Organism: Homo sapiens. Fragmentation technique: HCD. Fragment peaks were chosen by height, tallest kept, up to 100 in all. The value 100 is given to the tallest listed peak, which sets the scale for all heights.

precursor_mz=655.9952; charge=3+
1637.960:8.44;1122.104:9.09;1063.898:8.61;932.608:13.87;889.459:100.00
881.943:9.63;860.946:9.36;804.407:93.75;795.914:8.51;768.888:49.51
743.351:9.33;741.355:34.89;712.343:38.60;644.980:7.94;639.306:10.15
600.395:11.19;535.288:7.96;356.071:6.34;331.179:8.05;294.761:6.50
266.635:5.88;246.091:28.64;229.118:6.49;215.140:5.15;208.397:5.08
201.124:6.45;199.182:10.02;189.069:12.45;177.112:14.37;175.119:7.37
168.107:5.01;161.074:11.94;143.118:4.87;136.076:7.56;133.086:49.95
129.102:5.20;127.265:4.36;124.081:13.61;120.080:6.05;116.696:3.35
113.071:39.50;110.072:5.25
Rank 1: GMGLALFRNHQSSYQTR
Estimated probability: 0.90
PTMs: none
Chemical formula: C84H132N28O25S
Precursor error: -0.1 ppm
Intensity explained: 57%
Bond coverage: 7 of 16
Source protein: Serum paraoxonase/arylesterase 1 (PON1, P27169)
Protein positions: 11-27
Protein's organism: Homo sapiens
Stretches of unproven order: G1-M2, F7-Q11, S12-T16
Fragment matches: 110.072 [imm(H)]; 120.080 [imm(F)]; 136.076 [imm(Y)]; 161.074 [a2]; 175.119 [y1]; 189.069 [b2]; 246.091 [b3]; 712.343 [y11^2]; 741.355 [y6]; 768.888 [y12^2]; 804.407 [y13^2]; 860.946 [y14^2]; 889.459 [y15^2]